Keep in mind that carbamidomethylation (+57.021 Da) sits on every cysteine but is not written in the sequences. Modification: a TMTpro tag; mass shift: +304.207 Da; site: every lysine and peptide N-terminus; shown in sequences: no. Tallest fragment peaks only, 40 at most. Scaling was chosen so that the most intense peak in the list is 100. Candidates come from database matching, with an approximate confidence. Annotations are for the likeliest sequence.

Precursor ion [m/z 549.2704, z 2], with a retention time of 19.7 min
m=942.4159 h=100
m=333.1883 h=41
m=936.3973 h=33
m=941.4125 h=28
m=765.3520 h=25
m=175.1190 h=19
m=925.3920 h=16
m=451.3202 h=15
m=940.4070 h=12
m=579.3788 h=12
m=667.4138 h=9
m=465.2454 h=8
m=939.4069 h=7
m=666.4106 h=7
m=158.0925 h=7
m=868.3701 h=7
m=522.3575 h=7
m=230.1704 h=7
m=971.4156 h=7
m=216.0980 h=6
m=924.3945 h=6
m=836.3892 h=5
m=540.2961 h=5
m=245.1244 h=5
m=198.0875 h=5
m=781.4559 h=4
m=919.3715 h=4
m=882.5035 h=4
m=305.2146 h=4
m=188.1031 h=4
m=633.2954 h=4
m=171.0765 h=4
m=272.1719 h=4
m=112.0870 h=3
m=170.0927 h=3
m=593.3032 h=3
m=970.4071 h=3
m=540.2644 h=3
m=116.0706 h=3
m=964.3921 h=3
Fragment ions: 112.0870 = immonium R-NH3 | 158.0925 = y1-NH3 | 175.1190 = y1 | 216.0980 = y4-NH3++ | 245.1244 = y2-NH3 | 305.2146 = intact tag | 333.1883 = y3 | 465.2454 = b1 | 540.2644 = precursor-H2O++ | 593.3032 = b2 | 633.2954 = y6 | 765.3520 = b4 | 836.3892 = b5
Leading candidate: CQGDASR [very strong, 98%]
Mods: only the fixed ones
Formula: C36[13C]7H73N13[15N]2O16S
Theoretical neutral mass: 1096.5256 Da
Precursor error: +0.6 ppm
Share of listed intensity explained: 30%
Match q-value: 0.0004
Protein match: Golgi apparatus protein 1 (Glg1, Q61543)
Protein positions: 563-569
Protein's organism: Mus musculus
Order not shown by the fragments: G3-D4

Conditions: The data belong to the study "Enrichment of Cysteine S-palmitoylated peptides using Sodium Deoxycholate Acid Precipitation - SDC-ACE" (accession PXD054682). Species listed for the study: Acyrthosiphon pisum and Mus musculus. Conditions of this sample: material: tissue membrane protein fraction (pooled TMT mix of six tissues); tmt channels: kidney, heart, brain, liver, brown adipose tissue, white adipose tissue (2 replicates each), tissue mixture; extract: SDC-ACE enriched de-palmitoylated peptides; method: TMTpro labelling, high pH RP fractionation, Orbitrap Exploris 480, HCD; fraction: high pH fraction 04. Enzyme used for proteolysis: trypsin. The experiment used HCD for fragmentation.